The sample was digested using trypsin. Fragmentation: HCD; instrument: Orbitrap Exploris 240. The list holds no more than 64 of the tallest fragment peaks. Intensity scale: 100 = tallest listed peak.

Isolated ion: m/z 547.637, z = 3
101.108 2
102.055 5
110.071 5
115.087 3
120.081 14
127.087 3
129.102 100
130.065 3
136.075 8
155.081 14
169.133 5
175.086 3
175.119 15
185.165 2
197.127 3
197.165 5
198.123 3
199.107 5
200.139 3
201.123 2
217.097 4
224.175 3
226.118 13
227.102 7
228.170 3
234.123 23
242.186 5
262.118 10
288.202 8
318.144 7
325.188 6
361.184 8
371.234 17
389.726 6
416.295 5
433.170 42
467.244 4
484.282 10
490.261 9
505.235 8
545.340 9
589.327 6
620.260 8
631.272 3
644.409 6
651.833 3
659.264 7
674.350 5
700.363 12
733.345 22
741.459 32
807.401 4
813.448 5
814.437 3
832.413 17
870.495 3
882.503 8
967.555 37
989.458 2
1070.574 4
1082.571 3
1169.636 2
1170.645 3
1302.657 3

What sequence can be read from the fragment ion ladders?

Precursor m/z 547.637, charge 3+, neutral mass 1639.889 Da.

y series from the C-terminal end, starting value H2O + H+ (19.018):
y1 175.119: +156.101 = R
y2 288.202: +113.083 = L/I
y3 416.295: +128.093 = K
y4 545.340: +129.045 = E
y5 644.409: +99.069 = V
y6 741.459: +97.050 = P
y7 870.495: +129.036 = E
y8 967.555: +97.060 = P
y9 1082.571: +115.016 = D
y11 1302.657: +220.086 = a gap that fits G + Y (order open)
MH+ exceeds the last y ion by 338.24, corresponding to residues not identified by this step

b series, read from the N-terminus, beginning at a proton (1.007):
b2 242.186: +241.179 = a gap that fits K + L/I (order open)
b(n) 674.350: +432.164 = residues not identified by this step

The complement of y 1302.657 lies 97.06 from b 242.186: P

The steps fix <241.179>P<220.086>DPEPVEKLR, where a mass stands for residues that they leave open. Mass does not tell L from I, so L stands for either.

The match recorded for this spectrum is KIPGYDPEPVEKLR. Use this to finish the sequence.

Gap 241.179 -> KI (241.179)
Gap 220.086 -> GY (220.085)
The whole peptide comes to 1639.893 Da, against 1639.889 measured.

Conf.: firm
Annotation: y1 (175.119), y2 (288.202), y3 (416.295), y4 (545.340), y5 (644.409), y6 (741.459), y6^2 (371.234), y7 (870.495), y8 (967.555), y8^2 (484.282), y9 (1082.571), y11 (1302.657), y11^2 (651.833), y12^2 (700.363), y12^3 (467.244), b2 (242.186), b6 (674.350), y3-NH3^2 (200.139), b2-H2O (224.175), a1 (101.108), internal PGY (318.144), internal PGYD (433.170), internal PGYDPE (659.264), immonium E (102.055), immonium Y (136.075)